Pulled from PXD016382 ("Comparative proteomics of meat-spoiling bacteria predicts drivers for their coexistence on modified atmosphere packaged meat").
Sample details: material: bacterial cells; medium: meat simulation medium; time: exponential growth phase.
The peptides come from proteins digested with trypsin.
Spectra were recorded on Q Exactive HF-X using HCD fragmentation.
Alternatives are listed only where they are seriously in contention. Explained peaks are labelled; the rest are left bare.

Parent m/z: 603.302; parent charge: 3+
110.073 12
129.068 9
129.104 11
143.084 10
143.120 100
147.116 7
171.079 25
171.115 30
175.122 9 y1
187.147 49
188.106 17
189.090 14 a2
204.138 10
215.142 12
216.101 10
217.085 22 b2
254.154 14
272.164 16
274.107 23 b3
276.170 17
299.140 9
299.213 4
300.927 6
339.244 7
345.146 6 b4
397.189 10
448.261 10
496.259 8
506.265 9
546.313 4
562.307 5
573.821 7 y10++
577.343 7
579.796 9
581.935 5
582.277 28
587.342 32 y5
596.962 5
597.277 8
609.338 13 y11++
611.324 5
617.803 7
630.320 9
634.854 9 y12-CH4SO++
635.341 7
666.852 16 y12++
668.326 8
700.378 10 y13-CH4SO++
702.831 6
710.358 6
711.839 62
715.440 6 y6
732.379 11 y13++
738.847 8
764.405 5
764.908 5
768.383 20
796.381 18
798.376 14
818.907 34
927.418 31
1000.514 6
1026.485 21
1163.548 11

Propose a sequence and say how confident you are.
TDGAMDAGNM[+15.9949]LKPMLAR, probability 0.90
Likely interfering peptide: GITISTAHVEYETETR/3 at m/z 602.98, with 171.115 b2; 272.164 b3; 276.170 y2; 506.265 y4; 798.376 y6; 927.418 y7; 1026.485 y8; 1163.548 y9